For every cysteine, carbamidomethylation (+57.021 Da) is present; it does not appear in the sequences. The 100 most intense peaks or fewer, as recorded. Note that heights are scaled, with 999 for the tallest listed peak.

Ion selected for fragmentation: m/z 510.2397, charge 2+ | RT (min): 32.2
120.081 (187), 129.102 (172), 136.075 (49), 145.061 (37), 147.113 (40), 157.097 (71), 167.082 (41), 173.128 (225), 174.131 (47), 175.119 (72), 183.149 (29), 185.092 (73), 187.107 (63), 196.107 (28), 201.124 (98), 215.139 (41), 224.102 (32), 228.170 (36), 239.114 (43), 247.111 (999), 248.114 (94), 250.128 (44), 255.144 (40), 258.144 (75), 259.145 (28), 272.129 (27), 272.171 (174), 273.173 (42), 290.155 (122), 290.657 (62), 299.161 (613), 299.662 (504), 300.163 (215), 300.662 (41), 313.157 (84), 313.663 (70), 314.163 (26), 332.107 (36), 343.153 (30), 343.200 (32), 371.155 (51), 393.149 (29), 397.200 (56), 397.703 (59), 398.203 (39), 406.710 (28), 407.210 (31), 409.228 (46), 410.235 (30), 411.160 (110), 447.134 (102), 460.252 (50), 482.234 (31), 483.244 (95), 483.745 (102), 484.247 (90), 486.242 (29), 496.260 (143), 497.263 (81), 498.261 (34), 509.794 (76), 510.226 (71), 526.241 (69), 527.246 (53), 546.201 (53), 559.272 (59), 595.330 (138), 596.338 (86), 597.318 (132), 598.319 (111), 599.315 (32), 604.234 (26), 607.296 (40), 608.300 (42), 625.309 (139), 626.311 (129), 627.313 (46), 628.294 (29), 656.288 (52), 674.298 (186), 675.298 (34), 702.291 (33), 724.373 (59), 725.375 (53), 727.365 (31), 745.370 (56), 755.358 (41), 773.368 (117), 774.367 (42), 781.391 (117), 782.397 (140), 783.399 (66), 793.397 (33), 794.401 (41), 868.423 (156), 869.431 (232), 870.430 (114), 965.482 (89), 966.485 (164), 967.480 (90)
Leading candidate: VKDTDDVPM
ID confidence: fairly high, 95%
Mods: none | Molecular formula: C42H70N10O17S | Calculated mass: 1018.4641 Da | Precursor error: +0.7 ppm | Backbone bonds with an ion: 5 of 8 | Observed mass: 1018.465 Da | Specificity: one end was not made by the enzyme | Stretches of unproven order: V1-K2, T4-D5, P8-M9
Fragment matches: b2+ at 228.17, y2+ at 247.11, y2+ 13C at 248.11, internal DTD at 332.11, b3+ at 343.20, internal DTDD at 447.13, b5+ at 559.27, b6-H2O+ at 656.29, b6+ at 674.30, b6+ 13C at 675.30, a7+ at 745.37, b7-H2O+ at 755.36, b7+ at 773.37, b7+ 13C at 774.37

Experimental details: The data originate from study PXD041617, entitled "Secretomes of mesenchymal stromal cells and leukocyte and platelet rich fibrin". The sample derives from Homo sapiens. Sample conditions: material: L-PRF conditioned medium; extract: conditioned medium, 3 kDa ultrafiltration. For digestion, trypsin was used. The peptide ions were fragmented by HCD; the mass spectrometer was LTQ Orbitrap Elite.